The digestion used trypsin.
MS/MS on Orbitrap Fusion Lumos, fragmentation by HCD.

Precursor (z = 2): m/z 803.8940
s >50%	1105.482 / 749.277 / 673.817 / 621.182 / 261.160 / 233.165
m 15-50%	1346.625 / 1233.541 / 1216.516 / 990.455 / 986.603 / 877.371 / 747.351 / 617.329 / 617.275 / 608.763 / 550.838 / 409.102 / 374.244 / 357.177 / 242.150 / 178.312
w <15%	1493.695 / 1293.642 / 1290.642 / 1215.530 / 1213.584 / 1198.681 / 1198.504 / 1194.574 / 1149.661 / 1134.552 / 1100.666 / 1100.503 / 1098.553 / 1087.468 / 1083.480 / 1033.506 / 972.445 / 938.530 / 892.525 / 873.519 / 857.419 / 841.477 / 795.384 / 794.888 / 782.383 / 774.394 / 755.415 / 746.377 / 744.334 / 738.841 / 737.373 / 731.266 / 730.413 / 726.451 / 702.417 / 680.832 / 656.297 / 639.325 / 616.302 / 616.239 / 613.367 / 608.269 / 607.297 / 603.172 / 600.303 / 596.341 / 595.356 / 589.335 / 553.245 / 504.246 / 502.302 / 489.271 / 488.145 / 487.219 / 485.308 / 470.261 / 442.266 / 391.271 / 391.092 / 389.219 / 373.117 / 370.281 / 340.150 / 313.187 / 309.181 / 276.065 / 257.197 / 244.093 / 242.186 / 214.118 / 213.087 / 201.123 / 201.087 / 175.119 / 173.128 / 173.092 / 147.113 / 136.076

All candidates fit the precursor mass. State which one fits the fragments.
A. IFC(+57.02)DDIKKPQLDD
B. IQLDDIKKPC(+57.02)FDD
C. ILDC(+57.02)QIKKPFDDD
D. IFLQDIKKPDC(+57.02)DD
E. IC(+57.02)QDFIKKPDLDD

Option: D; peptide: IFLQDIKKPDC(+57.02)DD. Matches among the b and y ions: 6 for A, 5 for B, 3 for C, 21 for D and 3 for E.

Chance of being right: 99%
Labelled peaks: 213.087: int. PD, 233.165: a(2), 242.150: int. LQ, 242.186: int. IK, 244.093: int. QD, 257.197: int. KK, 261.160: b(2), 276.065: int. DC(+57.02), 357.177: int. LQD, 370.281: int. IKK, 373.117: int. PDC(+57.02), 374.244: b(3), 389.219: int. FLQ, 391.092: y(3)-H2O, 409.102: y(3), 470.261: int. LQDI, 485.308: int. DIKK, 487.219: y(8)-NH3^2, 488.145: int. PDC(+57.02)D, 502.302: b(4), 504.246: int. FLQD, 553.245: y(9)^2, 589.335: a(5), 600.303: b(5)-NH3, 603.172: y(5)-H2O, 608.269: y(10)-H2O^2, 608.763: y(10)-NH3^2, 617.275: y(10)^2, 617.329: b(5), 621.182: y(5), 673.817: y(11)^2, 702.417: a(6), 730.413: b(6), 731.266: y(6)-H2O, 737.373: b(12)^2, 738.841: y(12)-NH3^2, 747.351: y(12)^2, 749.277: y(6), 794.888: p-H2O^2, 795.384: p-NH3^2, 841.477: b(7)-NH3, 877.371: y(7), 972.445: y(8)-H2O, 986.603: b(8), 990.455: y(8), 1087.468: y(9)-H2O, 1105.482: y(9), 1198.681: b(10), 1215.530: y(10)-H2O, 1216.516: y(10)-NH3, 1233.541: y(10), 1346.625: y(11), 1493.695: y(12)